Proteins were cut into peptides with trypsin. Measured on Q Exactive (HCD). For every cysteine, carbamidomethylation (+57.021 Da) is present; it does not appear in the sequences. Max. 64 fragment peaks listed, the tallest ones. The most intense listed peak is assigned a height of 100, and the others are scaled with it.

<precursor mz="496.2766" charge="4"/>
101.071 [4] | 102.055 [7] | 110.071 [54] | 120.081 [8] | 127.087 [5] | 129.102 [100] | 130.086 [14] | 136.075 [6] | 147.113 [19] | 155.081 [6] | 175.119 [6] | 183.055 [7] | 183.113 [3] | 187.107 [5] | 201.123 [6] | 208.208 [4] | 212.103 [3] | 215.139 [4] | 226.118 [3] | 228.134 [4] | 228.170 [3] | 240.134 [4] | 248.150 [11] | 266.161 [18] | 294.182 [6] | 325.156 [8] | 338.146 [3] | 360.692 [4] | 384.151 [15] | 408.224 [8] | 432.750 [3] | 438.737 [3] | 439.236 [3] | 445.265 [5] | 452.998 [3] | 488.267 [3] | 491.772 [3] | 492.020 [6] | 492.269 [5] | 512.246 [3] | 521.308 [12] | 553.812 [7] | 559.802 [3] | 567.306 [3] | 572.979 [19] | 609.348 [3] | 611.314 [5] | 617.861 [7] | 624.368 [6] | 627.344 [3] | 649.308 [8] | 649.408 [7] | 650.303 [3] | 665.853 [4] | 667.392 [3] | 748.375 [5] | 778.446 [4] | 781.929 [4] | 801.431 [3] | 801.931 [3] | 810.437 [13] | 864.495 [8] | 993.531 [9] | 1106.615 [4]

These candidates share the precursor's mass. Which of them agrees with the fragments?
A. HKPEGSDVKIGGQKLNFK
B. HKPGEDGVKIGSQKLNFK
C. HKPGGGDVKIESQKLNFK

Candidate C: HKPGGGDVKIESQKLNFK. Matched b and y ion counts: 8 for A, 12 for B and 22 for C.

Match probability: 99%
Ions assigned:
immonium Q	101.071
immonium E	102.055
immonium H	110.071
immonium F	120.081
internal PG-CO	127.087
y1-H2O+	129.102
y1-NH3+	130.086
y1+	147.113
internal PG	155.081
internal PGG	212.103
internal LN	228.134
internal VK	228.170
b2-H2O+	248.150
b2+	266.161
y2+	294.182
b7++	325.156
internal PGGGD	384.151
y3+	408.224
y7++	432.750
b9++	438.737
b9++ M+1	439.236
y11+++	445.265
y8-H2O++	488.267
parent-H2O++++	491.772
parent-NH3++++	492.020
parent-NH3++++ M+1	492.269
y4+	521.308
y9++	553.812
b11++	559.802
y16+++	572.979
y10-NH3++	609.348
y10++	617.861
b7+	649.308
y5+	649.408
y11++	667.392
b8+	748.375
y14++	781.929
y15-H2O++	801.431
y15-NH3++	801.931
y15++	810.437
y7+	864.495
y8+	993.531
y9+	1106.615